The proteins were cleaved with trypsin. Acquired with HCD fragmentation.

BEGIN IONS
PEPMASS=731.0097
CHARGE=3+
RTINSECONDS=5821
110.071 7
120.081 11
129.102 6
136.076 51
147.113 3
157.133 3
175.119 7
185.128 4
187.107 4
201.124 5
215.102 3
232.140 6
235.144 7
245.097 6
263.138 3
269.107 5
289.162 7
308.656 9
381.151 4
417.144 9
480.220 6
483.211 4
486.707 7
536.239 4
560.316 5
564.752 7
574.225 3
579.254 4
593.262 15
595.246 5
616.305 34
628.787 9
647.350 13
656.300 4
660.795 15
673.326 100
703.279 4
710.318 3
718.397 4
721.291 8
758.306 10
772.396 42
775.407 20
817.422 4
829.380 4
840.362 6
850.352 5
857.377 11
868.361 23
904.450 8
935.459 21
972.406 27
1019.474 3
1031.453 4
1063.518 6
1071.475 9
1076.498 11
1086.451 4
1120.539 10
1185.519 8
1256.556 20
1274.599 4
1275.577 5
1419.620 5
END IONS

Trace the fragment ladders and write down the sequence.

The 3+ precursor ion, m/z 731.0097, has neutral mass 2190.007 Da.

We read the y series from the C-terminus, starting from water plus a proton (19.018):
y1 175.119: +156.101 = R
y2 289.162: +114.043 = N
y(n) 616.305: +327.143 = residues not identified by this step
y(n) 673.326: +57.021 = G
y(n) 772.396: +99.070 = V
y(n) 935.459: +163.063 = Y
y(n) 1063.518: +128.059 = a gap (could be Q, or A + G, in either order)
y(n) 1120.539: +57.021 = G
Taking the last y ion from MH+ leaves 1070.48 = residues not identified by this step

The b series is read from the N-terminus and starts from a proton (1.007):
b(n) 381.151: +380.144 = residues not identified by this step
b(n) 480.220: +99.069 = V
b(n) 595.246: +115.026 = D
b(n) 758.306: +163.060 = Y
b(n) 857.377: +99.071 = V
b(n) 972.406: +115.029 = D
b(n) 1071.475: +99.069 = V
b(n) 1185.519: +114.044 = maybe N, or G + G
b(n) 1256.556: +71.037 = A
b(n) 1419.620: +163.064 = Y

Given the precursor mass, the b ion at 1185.519 and the y ion at 1063.518 break bonds that are 57.02 apart: G

The steps fix <380.144>VDYVDVGGAYVG<327.143>NR, where a mass stands for residues that they leave open.

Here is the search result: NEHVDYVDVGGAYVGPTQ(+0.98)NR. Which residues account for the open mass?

- NEH: calculated 380.144, observed 380.144
- PTQ(+0.98): calculated 327.143, observed 327.143
Its calculated mass is 2189.998 Da, and the precursor gives 2190.007.

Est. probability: 85%
Other contenders: NEHVDYVDVGGAYVGPTQN(+0.98)R (prob. 10%)
Assignments under the best match: 110.07: imm. H, 136.08: imm. Y, 175.12: y1, 187.11: internal VD-CO, 215.10: internal VD, 235.14: internal YV-CO, 263.14: internal YV, 289.16: y2, 308.66: y5++, 381.15: b3, 480.22: b4, 486.71: b8++, 536.24: b9++, 564.75: b10++, 593.26: b11++, 595.25: b5, 616.31: y5, 628.79: b12++, 656.30: y6-NH3, 673.33: y6, 710.32: b13++, 758.31: b6, 772.40: y7, 829.38: a7, 857.38: b7, 935.46: y8, 972.41: b8, 1063.52: y10, 1071.48: b9, 1120.54: y11, 1185.52: b11, 1256.56: b12, 1419.62: b13